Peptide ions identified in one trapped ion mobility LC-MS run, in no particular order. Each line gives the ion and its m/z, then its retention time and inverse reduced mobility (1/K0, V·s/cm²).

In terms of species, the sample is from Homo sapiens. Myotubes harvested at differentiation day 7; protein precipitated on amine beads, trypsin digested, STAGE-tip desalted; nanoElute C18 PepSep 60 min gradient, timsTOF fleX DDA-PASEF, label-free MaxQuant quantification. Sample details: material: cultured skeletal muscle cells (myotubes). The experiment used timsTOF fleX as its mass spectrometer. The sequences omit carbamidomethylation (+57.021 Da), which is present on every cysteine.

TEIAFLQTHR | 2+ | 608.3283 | 21.7 min | 0.866
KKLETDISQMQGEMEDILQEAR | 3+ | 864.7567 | 42.2 min | 0.911
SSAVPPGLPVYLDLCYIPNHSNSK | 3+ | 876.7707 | 44.8 min | 0.898
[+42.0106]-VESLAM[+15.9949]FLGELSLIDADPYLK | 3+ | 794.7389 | 49.0 min | 0.890
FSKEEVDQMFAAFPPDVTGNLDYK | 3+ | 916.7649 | 47.9 min | 0.885
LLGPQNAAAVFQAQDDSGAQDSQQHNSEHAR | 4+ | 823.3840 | 25.4 min | 0.872
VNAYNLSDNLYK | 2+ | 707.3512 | 25.2 min | 0.889
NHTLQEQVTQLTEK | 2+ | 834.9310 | 20.7 min | 0.978
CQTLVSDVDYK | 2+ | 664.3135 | 20.1 min | 0.865
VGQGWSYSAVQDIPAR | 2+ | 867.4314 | 29.5 min | 0.980
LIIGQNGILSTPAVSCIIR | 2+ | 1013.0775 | 48.3 min | 1.050
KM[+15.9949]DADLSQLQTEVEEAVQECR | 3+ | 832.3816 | 40.6 min | 0.866
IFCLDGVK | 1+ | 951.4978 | 26.2 min | 1.272
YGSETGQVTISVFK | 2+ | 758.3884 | 29.6 min | 0.928
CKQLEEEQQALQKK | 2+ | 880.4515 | 9.4 min | 1.057
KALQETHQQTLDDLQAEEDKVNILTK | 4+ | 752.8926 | 28.1 min | 0.901
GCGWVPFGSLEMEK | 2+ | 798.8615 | 40.8 min | 0.934
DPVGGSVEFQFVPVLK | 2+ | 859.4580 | 49.7 min | 0.971
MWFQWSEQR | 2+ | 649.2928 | 34.3 min | 0.861
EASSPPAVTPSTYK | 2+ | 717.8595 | 15.5 min | 0.888
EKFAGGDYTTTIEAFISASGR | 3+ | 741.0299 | 44.6 min | 0.891
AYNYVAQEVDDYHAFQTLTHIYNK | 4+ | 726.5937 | 40.9 min | 0.869
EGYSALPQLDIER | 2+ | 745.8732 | 33.5 min | 0.905
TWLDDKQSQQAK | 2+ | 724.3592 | 11.3 min | 0.918
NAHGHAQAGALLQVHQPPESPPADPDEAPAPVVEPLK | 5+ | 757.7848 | 28.9 min | 0.972
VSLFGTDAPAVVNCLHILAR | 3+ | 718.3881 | 49.3 min | 0.902
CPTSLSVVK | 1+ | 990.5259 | 15.6 min | 1.276
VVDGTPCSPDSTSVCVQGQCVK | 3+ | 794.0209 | 20.1 min | 0.909
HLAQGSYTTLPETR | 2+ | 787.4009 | 15.9 min | 0.970
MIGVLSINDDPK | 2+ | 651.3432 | 30.4 min | 0.902
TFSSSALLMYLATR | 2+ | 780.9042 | 49.7 min | 0.944
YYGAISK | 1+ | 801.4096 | 11.1 min | 1.189
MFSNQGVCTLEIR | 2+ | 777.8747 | 28.8 min | 0.937
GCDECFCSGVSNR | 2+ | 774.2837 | 12.9 min | 0.903
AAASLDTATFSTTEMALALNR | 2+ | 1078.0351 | 44.0 min | 1.094
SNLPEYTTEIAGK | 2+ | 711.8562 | 23.3 min | 0.905
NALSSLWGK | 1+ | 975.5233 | 29.3 min | 1.273
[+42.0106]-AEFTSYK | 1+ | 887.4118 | 23.1 min | 1.238
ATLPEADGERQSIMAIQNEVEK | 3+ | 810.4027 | 30.7 min | 0.868
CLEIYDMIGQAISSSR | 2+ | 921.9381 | 51.9 min | 1.009
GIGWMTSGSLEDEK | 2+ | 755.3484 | 29.7 min | 0.925
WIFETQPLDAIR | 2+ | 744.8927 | 44.3 min | 0.944
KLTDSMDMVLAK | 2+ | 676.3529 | 26.2 min | 0.917
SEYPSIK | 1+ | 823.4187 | 12.4 min | 1.193
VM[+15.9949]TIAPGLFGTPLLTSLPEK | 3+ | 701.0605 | 53.6 min | 0.946
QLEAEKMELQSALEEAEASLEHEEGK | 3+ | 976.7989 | 47.3 min | 1.033
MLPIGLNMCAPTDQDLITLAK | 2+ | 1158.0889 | 53.2 min | 1.170
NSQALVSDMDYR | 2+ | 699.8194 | 21.0 min | 0.921
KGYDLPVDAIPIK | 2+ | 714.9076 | 32.4 min | 0.922
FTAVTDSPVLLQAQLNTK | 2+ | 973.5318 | 37.8 min | 1.072
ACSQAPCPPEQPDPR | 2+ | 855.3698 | 12.8 min | 0.945
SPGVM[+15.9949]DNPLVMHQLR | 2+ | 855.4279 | 23.8 min | 0.999
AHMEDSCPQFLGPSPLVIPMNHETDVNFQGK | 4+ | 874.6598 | 39.7 min | 0.956
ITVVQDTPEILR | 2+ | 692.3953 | 30.8 min | 0.895
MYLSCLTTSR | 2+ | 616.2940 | 24.7 min | 0.870
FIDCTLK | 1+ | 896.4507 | 17.4 min | 1.262
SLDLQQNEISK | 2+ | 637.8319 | 18.6 min | 0.857
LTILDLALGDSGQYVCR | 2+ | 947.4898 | 52.9 min | 1.031